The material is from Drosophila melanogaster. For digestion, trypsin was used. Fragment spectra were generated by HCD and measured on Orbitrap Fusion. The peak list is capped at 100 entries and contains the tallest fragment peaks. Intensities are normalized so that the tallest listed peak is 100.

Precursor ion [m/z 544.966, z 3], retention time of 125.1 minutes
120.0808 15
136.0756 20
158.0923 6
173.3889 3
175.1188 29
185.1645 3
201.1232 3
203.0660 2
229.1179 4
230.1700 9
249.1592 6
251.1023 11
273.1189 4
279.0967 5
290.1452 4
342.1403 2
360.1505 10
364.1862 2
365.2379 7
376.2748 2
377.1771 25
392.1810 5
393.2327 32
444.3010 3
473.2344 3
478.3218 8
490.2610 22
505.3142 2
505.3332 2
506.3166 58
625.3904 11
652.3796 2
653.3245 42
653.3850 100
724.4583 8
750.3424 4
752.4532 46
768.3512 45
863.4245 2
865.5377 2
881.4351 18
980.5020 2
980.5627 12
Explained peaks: 120.08 immonium F, 136.08 immonium Y, 158.09 y(1)-NH3, 175.12 y(1), 201.12 int. IS, 203.07 int. SD, 229.12 int. ID, 230.17 cleaved tag, 251.10 int. DY-CO, 273.12 y(2)-NH3, 279.10 int. DY, 290.15 y(2), 360.15 y(3)-NH3, 364.19 int. YIS, 365.24 a(1), 377.18 y(3), 392.18 int. IDY, 393.23 b(1), 473.23 y(4)-NH3, 478.32 a(2), 490.26 y(4), 506.32 b(2), 625.39 a(3), 653.32 y(5), 653.39 b(3), 724.46 a(4), 750.34 y(6)-H2O, 752.45 b(4), 768.35 y(6), 863.42 y(7)-H2O, 865.54 b(5), 881.44 y(7), 980.50 y(8), 980.56 b(6)
Call: (+229.16)-YIFVIDYISDR, high
Elemental formula: C75[13C]4H118N15[15N]O21; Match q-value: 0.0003; Measured neutral mass: 1631.876 Da